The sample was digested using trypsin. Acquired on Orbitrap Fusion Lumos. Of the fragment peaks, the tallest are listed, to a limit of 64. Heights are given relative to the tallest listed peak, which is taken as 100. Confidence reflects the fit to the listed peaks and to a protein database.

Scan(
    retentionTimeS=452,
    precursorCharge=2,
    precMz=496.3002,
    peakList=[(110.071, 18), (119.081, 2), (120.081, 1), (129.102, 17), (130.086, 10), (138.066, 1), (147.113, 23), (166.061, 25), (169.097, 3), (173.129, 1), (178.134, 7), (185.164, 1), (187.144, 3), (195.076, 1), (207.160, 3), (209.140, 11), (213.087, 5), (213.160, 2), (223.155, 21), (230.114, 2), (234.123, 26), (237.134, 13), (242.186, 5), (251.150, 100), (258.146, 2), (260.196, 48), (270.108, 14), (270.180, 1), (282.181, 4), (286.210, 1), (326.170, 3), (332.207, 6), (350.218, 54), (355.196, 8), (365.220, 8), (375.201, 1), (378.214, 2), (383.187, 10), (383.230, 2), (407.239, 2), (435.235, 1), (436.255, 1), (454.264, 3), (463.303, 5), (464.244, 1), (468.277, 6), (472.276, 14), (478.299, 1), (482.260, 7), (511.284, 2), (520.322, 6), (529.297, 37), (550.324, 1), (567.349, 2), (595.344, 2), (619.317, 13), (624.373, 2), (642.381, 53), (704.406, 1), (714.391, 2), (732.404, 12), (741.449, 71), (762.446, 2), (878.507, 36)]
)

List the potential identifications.
LHVLGPDLK
Est. probability: 0.99

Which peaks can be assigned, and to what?
- H immonium, 110.071
- y1-H2O+, 129.102
- y1-NH3+, 130.086
- y1+, 147.113
- internal-VL-CO, 185.164
- internal-HV-CO, 209.140
- internal-PD, 213.087
- internal-VL, 213.160
- a2+, 223.155
- internal-HV, 237.134
- y2-H2O+, 242.186
- b2+, 251.150
- y2+, 260.196
- internal-GPD, 270.108
- internal-VLG, 270.180
- internal-PDL, 326.170
- b3-H2O+, 332.207
- b3+, 350.218
- internal-HVLG, 407.239
- y4-H2O+, 454.264
- b4+, 463.303
- y4+, 472.276
- y5-H2O+, 511.284
- b5+, 520.322
- y5+, 529.297
- y6-H2O+, 624.373
- y6+, 642.381
- a7+, 704.406
- b7-H2O+, 714.391
- b7+, 732.404
- y7+, 741.449
- y8+, 878.507

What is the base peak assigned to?
m/z 251.150 corresponds to b2+, i.e. the first 2 residues (LH), charge 1+.

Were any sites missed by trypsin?
No site was missed.

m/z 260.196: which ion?
The peak at m/z 260.196 is assigned to y2+, which represents the last 2 residues (LK), charge 1+.

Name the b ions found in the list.
b2, b3, b4, b5 and b7.